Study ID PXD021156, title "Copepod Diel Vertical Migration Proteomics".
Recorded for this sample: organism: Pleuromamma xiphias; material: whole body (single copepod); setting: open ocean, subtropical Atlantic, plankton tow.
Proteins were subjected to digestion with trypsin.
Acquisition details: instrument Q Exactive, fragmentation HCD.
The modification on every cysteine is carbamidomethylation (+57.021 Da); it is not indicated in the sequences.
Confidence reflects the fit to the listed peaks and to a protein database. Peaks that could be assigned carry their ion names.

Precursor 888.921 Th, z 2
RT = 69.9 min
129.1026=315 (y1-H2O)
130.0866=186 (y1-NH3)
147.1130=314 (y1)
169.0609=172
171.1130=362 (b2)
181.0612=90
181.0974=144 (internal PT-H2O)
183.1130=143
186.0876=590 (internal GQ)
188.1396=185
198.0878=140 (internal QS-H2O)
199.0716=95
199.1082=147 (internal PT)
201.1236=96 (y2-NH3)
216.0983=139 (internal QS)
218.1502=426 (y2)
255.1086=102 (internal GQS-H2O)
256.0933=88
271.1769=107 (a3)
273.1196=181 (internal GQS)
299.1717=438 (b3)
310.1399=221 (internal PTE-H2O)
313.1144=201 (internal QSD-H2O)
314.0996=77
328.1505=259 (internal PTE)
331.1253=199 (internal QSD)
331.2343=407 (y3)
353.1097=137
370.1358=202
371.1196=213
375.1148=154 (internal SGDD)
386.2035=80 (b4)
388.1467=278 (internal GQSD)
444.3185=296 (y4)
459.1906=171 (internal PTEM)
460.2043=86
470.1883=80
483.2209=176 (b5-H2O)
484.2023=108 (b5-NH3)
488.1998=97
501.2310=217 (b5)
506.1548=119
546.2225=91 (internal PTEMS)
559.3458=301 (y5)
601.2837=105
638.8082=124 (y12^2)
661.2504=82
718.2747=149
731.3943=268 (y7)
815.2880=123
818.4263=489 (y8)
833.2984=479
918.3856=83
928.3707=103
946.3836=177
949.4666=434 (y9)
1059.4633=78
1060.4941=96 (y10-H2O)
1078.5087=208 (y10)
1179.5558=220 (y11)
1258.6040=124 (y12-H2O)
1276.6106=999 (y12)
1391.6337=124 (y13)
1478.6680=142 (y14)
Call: IGQSDPTEMSGDDILAK (prob. 99%)
Elemental formula: C73H121N19O30S
Theoretical neutral mass: 1775.8247 Da
Share of listed intensity explained: 76%
Backbone bonds with an ion: 14 of 16